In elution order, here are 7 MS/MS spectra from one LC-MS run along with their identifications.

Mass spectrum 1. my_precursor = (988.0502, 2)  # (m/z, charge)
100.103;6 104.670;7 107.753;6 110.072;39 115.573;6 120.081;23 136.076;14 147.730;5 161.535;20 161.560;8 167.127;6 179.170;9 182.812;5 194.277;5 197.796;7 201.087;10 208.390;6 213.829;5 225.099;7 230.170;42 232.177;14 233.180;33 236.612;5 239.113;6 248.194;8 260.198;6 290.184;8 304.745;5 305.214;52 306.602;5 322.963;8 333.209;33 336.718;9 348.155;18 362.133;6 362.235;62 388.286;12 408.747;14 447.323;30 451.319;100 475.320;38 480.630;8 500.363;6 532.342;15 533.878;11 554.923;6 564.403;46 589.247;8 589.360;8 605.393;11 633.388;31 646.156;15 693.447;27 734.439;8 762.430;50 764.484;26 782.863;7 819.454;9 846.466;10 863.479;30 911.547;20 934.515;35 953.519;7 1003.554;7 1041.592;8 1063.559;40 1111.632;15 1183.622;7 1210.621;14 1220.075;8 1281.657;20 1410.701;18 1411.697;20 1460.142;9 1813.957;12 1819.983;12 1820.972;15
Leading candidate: [+304.2071]-GLGTETAEFAELK[+304.2071] selected as M+1
Certainty: probable
Peak annotations:
120.081,imm F
201.087,internal AE
305.214,cleaved tag
348.155,internal AEF
362.235,b1
447.323,a2
451.319,y1
475.320,b2
532.342,b3
564.403,y2
605.393,a4
633.388,b4
693.447,y3
734.439,a5
762.430,b5
764.484,y4
863.479,b6
911.547,y5
934.515,b7
1063.559,b8
1111.632,y7
1210.621,b9
1281.657,b10
1410.701,b11
1411.697,b11+i

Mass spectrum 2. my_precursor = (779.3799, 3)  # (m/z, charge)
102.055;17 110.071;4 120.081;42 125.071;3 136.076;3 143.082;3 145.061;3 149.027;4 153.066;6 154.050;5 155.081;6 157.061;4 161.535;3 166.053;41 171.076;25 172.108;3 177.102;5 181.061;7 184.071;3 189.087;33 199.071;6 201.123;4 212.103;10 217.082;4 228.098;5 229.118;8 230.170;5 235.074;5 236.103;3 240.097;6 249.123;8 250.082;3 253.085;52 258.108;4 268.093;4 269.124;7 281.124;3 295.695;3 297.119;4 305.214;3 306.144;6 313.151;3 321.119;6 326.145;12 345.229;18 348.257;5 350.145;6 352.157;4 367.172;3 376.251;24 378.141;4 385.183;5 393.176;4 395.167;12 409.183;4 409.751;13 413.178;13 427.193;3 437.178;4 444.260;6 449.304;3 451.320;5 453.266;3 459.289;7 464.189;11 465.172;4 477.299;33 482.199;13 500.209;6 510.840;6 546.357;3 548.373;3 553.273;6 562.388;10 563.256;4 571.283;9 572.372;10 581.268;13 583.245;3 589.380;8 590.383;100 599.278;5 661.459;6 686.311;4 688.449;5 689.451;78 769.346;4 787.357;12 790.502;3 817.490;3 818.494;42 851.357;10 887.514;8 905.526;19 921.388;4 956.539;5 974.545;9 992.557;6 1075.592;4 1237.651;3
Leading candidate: [+304.2071]-ATLVESSTSGFTPGGGGSSVSM[+15.9949]
Certainty: secure
Peak annotations:
102.055,imm E
120.081,imm F
145.061,internal SG
155.081,internal PG
166.053,y1
189.087,y2-CH4SO
199.071,internal ES-H2O
201.123,internal VE-CO
212.103,internal PGG
217.082,internal ES
229.118,internal VE
235.074,y2-H2O
249.123,internal FT
253.085,y2
269.124,internal PGGG
305.214,cleaved tag
306.144,internal GFT
313.151,internal TPGG
326.145,internal PGGGG
348.257,a1
352.157,y3
376.251,b1
393.176,internal TSGF
413.178,internal PGGGGS
449.304,a2
459.289,b2-H2O
477.299,b2
562.388,a3
572.372,b3-H2O
590.383,b3
661.459,a4
689.451,b4
787.357,y10-CH4SO
790.502,a5
818.494,b5
851.357,y10
887.514,b6-H2O
905.526,b6
974.545,b7-H2O
992.557,b7
1075.592,b8-H2O
1237.651,b10

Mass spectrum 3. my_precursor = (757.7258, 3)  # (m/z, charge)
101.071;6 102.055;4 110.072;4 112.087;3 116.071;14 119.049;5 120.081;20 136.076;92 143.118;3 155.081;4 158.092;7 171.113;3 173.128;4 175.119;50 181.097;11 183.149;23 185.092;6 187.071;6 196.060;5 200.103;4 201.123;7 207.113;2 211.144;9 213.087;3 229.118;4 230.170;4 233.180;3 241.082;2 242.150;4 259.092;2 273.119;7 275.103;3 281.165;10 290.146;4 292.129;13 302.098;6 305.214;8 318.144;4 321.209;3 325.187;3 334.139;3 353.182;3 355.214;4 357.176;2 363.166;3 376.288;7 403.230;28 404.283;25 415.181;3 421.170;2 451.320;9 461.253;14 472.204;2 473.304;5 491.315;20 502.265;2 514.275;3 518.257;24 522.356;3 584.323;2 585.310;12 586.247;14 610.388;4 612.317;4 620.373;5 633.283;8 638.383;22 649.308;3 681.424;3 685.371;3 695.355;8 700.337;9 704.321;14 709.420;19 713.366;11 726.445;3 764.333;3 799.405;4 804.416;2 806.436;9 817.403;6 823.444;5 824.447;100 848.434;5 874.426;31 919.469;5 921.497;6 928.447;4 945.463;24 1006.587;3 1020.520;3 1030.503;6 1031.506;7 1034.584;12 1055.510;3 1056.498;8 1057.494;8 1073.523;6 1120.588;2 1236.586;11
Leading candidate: [+304.2071]-VSFADPIYQAGLADDIDR selected as M+1
Certainty: secure
Peak annotations:
101.071,imm Q
112.087,imm R-NH3
120.081,imm F
136.076,imm Y
143.118,internal GL-CO
158.092,y1-NH3
171.113,internal GL
175.119,y1
183.149,internal PI-CO
185.092,internal DP-CO
187.071,internal AD
200.103,internal QA
201.123,internal DI-CO
211.144,internal PI
213.087,internal DP
229.118,internal DI
242.150,internal AGL
273.119,y2-NH3
290.146,y2
292.129,internal YQ
302.098,internal ADD
305.214,cleaved tag
334.139,internal FAD
357.176,internal GLAD
363.166,internal YQA
376.288,a1
403.230,y3
404.283,b1
415.181,internal LADD
421.170,internal SFAD
473.304,b2-H2O
491.315,b2
502.265,internal PIYQ
518.257,y4
610.388,a3
620.373,b3-H2O
633.283,y5
638.383,b3
681.424,a4
704.321,y6
709.420,b4
806.436,b5-H2O
817.403,y7
824.447,b5
874.426,y8
921.497,b6
945.463,y9
1006.587,a7
1034.584,b7
1055.510,y10-H2O
1056.498,y10-NH3
1057.494,y10-NH3+i
1073.523,y10
1236.586,y11

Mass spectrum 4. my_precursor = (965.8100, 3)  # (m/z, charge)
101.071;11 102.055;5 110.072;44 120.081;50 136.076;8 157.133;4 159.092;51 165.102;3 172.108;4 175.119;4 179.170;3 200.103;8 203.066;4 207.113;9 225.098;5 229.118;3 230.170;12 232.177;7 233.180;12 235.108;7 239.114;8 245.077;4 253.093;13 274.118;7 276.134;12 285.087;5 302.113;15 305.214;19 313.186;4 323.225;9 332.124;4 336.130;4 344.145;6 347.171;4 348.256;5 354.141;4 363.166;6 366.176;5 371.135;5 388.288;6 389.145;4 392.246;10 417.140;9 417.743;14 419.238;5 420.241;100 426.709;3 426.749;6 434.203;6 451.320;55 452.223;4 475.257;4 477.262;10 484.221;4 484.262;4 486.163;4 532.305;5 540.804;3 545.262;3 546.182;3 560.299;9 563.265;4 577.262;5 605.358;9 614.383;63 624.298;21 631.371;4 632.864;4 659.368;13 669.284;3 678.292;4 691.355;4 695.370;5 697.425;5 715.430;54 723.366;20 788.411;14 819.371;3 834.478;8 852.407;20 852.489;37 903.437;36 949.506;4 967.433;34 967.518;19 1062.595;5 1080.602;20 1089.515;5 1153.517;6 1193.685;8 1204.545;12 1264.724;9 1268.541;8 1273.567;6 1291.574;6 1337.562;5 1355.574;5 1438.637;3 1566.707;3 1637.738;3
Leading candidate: [+304.2071]-N[+0.9840]GM[+15.9949]VEDWDSFQAILDHTYK[+304.2071] selected as M+1
Certainty: probable
Peak annotations:
101.071,imm Q
102.055,imm E
110.072,imm H
120.081,imm F
136.076,imm Y
159.092,imm W
172.108,internal QA-CO
200.103,internal QA
203.066,internal DS
207.113,internal SF-CO
225.098,internal DH-CO
229.118,internal VE
235.108,internal SF
239.114,internal HT
245.077,internal ED
253.093,internal DH
274.118,internal DW-CO
276.134,internal FQ
302.113,internal DW
305.214,cleaved tag
313.186,internal QAI
336.130,internal DHT-H2O
344.145,internal VED
347.171,internal FQA
354.141,internal DHT
363.166,internal SFQ
366.176,internal LDH
371.135,internal WDS-H2O
389.145,internal WDS
392.246,a1
417.140,internal DWD
417.743,y4-H2O(2+)
420.241,b1
426.749,y4(2+)
434.203,internal SFQA
451.320,y1
475.257,y5-H2O(2+)
477.262,b2
484.262,y5(2+)
540.804,y6(2+)
546.182,internal EDWD
560.299,b3-CH4SO
614.383,y2
624.298,b3
632.864,y8(2+)
659.368,b4-CH4SO
695.370,a4
697.425,y3-H2O
715.430,y3
723.366,b4
788.411,b5-CH4SO
834.478,y4-H2O
852.407,b5
852.489,y4
903.437,b6-CH4SO
949.506,y5-H2O
967.433,b6
967.518,y5
1062.595,y6-H2O
1080.602,y6
1089.515,b7-CH4SO
1153.517,b7
1193.685,y7
1204.545,b8-CH4SO
1264.724,y8
1268.541,b8
1291.574,b9-CH4SO
1337.562,b9-H2O
1355.574,b9
1438.637,b10-CH4SO
1566.707,b11-CH4SO
1637.738,b12-CH4SO

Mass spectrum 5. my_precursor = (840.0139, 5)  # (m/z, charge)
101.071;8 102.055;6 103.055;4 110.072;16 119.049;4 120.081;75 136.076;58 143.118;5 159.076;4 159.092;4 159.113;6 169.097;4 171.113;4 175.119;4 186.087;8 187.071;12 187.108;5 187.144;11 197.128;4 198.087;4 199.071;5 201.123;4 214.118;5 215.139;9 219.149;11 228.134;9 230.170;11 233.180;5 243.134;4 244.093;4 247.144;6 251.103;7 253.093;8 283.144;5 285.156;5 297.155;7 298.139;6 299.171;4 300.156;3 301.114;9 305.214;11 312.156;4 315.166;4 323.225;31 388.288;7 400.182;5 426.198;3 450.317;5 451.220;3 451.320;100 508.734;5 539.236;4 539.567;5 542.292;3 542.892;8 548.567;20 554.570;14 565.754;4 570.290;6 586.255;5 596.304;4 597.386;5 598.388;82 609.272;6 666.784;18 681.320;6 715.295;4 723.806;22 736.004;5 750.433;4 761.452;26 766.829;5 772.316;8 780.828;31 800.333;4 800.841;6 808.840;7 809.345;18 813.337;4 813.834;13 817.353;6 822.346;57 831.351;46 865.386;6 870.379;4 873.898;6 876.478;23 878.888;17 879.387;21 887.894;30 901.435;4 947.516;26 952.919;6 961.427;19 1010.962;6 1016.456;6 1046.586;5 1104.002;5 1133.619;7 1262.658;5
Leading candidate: [+304.2071]-HDSEQDNSDNNTIFVQGLGENVTIESVADYFK[+304.2071] selected as M+2
Certainty: probable
Peak annotations:
101.071,imm Q
102.055,imm E
110.072,imm H
120.081,imm F
136.076,imm Y
143.118,internal GL-CO
159.076,internal GE-CO
159.113,internal SV-CO
169.097,internal SV-H2O
171.113,internal GL
186.087,internal QG
187.071,internal GE
187.108,internal SV
187.144,internal TI-CO
197.128,internal TI-H2O
201.123,internal VT
214.118,internal NV
215.139,internal TI
219.149,internal FV-CO
228.134,internal VQ
243.134,internal IE
244.093,internal QD
247.144,internal FV
285.156,internal VQG
297.155,internal NVT-H2O
299.171,internal QGL
300.156,internal LGE
301.114,internal GEN
305.214,cleaved tag
315.166,internal NVT
400.182,internal GENV
451.220,b5(2+)
451.320,y1
508.734,b6(2+)
565.754,b7(2+)
598.388,y2
609.272,b8(2+)
666.784,b9(2+)
715.295,b10-NH3(2+)
723.806,b10(2+)
761.452,y3
772.316,b11-NH3(2+)
780.828,b11(2+)
822.346,b12-H2O(2+)
831.351,b12(2+)
876.478,y4
878.888,b13-H2O(2+)
879.387,b13-NH3(2+)
887.894,b13(2+)
901.435,b5
947.516,y5
952.919,b14-NH3(2+)
961.427,b14(2+)
1010.962,b15(2+)
1016.456,b6
1046.586,y6
1133.619,y7
1262.658,y8

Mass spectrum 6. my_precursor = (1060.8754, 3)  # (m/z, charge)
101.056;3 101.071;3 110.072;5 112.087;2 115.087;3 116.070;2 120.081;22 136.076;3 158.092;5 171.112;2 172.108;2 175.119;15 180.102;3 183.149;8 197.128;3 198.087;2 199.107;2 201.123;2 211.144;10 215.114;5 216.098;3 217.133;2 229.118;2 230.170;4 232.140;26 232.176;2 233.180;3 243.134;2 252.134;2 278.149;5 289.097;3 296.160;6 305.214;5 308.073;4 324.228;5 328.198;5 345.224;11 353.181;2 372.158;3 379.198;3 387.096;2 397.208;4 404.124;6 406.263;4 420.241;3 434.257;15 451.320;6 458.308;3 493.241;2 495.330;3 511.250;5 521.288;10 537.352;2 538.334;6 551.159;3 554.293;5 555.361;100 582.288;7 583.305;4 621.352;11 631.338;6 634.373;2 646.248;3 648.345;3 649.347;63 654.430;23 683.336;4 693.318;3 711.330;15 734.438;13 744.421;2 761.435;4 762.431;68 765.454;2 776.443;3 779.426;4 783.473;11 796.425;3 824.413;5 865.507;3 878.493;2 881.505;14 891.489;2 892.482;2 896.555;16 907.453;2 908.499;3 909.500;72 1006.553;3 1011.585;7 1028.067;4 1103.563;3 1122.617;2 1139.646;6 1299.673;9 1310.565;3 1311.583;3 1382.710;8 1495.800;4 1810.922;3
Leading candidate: [+304.2071]-ESQIFPPTTGGAELM[+15.9949]C[+57.0215]QDLEVPLLGR selected as M+2
Certainty: secure
Peak annotations:
101.071,imm Q
112.087,imm R-NH3
120.081,imm F
158.092,y1-NH3
171.112,internal LG
175.119,y1
183.149,internal PL-CO
197.128,internal VP
198.087,internal SQ-H2O
199.107,internal PT
201.123,internal DL-CO
211.144,internal PL
215.114,y2-NH3
216.098,internal SQ
229.118,internal DL
232.140,y2
243.134,internal EL
278.149,internal PPT-H2O
289.097,internal C[+57.0215]Q
296.160,internal PPT
305.214,cleaved tag
308.073,internal M[+15.9949]C[+57.0215]
324.228,internal PLL
328.198,y3-NH3
345.224,y3
397.208,internal PPTT
404.124,internal C[+57.0215]QD
406.263,a1
434.257,b1
458.308,y4
511.250,internal PPTTGG
521.288,b2
538.334,y5-NH3
551.159,internal M[+15.9949]C[+57.0215]QD
555.361,y5
621.352,a3
631.338,b3-H2O
649.347,b3
654.430,y6
734.438,a4
744.421,b4-H2O
762.431,b4
765.454,y7-H2O
783.473,y7
881.505,a5
891.489,b5-H2O
896.555,y8
909.500,b5
1006.553,b6
1011.585,y9
1122.617,y10-NH3
1139.646,y10
1299.673,y11
1382.710,y12-CH4SO
1495.800,y13-CH4SO

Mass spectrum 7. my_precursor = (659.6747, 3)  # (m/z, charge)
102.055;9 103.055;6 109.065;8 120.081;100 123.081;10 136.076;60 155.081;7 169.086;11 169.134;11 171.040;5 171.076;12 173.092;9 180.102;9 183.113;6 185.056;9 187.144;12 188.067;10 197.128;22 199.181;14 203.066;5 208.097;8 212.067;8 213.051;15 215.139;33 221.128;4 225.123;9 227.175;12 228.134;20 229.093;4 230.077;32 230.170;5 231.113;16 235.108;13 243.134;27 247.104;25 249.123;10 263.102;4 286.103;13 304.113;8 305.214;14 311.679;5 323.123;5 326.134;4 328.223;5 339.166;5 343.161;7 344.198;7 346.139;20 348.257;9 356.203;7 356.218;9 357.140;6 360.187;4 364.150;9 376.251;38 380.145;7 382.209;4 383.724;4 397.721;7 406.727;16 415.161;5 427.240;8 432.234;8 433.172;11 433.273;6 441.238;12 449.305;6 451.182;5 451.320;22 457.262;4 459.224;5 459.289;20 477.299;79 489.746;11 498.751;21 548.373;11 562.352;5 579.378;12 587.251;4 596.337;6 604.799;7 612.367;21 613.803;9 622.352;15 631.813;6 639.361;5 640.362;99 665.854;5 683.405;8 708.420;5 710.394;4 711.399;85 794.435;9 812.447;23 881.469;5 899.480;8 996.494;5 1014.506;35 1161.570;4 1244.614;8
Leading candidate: [+304.2071]-ATYATSDFTLLELNN
Certainty: secure
Peak annotations:
102.055,imm E
120.081,imm F
136.076,imm Y
155.081,internal AT-H2O
173.092,internal AT
185.056,internal SD-H2O
187.144,internal TL-CO
197.128,internal TL-H2O
199.181,internal LL-CO
203.066,internal SD
215.139,internal TL
221.128,internal FT-CO
225.123,internal LE-H2O
227.175,internal LL
228.134,internal LN
229.093,y2-H2O
230.077,y2-NH3
231.113,internal FT-H2O
235.108,internal YA
243.134,internal LE
247.104,y2
249.123,internal FT
263.102,internal DF
286.103,internal TSD-H2O
304.113,internal TSD
305.214,cleaved tag
328.223,internal TLL
343.161,y3-NH3
346.139,internal DFT-H2O
348.257,a1
356.218,internal LLE
360.187,y3
364.150,internal DFT
376.251,b1
449.305,a2
451.182,internal TSDF
457.262,internal TLLE
459.289,b2-H2O
477.299,b2
612.367,a3
622.352,b3-H2O
640.362,b3
683.405,a4
711.399,b4
794.435,b5-H2O
812.447,b5
881.469,b6-H2O
899.480,b6
996.494,b7-H2O
1014.506,b7
1161.570,b8
1244.614,b9-H2O

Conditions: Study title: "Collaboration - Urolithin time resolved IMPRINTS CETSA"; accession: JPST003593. Species sampled: Homo sapiens. Time-resolved IMPRINTS-CETSA was used to profile changes in protein thermal stability and abundance in HEK293 cells treated with urolithin. Cells from three biological replicates treated with DMSO or urolithin for 30 min, 2 h, 6 h and 12 h were heated and multiplexed with TMT16 labels, and each multiplex was fractionated before LC-MS. Digestion enzyme: trypsin. Recorded with HCD fragmentation (instrument: Q Exactive).